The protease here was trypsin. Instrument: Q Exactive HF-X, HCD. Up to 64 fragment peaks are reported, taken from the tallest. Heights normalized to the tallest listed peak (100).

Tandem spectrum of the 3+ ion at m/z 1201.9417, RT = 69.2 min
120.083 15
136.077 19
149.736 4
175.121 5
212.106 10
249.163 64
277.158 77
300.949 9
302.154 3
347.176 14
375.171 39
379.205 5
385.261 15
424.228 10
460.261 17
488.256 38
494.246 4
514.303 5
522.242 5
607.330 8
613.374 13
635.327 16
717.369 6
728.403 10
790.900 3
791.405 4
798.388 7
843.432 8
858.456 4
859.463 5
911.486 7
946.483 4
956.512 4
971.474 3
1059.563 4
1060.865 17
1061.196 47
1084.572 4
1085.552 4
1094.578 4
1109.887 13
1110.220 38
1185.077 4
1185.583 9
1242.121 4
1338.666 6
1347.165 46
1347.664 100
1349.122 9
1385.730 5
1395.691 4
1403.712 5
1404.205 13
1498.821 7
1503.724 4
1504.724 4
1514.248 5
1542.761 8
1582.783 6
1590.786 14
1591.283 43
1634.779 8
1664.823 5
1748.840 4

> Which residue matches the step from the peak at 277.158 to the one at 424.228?
The separation is 147.070, consistent with phenylalanine (F) at residue mass 147.068.

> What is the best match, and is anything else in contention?
YIFPGGYIPNIAENIGHIMNSSMQIDDVEPLR (very high, 99%)

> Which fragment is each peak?
1347.664 y24(2+) iso1 | 277.158 b2 | 249.163 a2 | 1061.196 y29(3+) iso1 | 1347.165 y24(2+) | 1591.283 y29(2+) iso1 | 375.171 PGGY internal | 488.256 YIPN internal | 1110.220 y30(3+) iso1 | 136.077 immonium Y | 1060.865 y29(3+) | 635.327 b6 | 385.261 y3 | 120.083 immonium F | 1590.786 y29(2+) | 1404.205 y25(2+) iso1 | 1109.887 y30(3+) | 613.374 y5 | 728.403 y6 | 424.228 b3 | 212.106 PN internal | 1185.583 y21(2+) iso1 | 607.330 a6 | 1634.779 y14 | 843.432 y7 | 798.388 b7 | 911.486 b8 | 1338.666 y24-17(2+) | 1403.712 y25(2+) | 175.121 y1 | 514.303 y4 | 956.512 y8 | 1504.724 y13 iso1 | 1084.572 y9 | 1185.077 y21(2+) | 1503.724 y13 | 302.154 FPG internal | 971.474 y17(2+)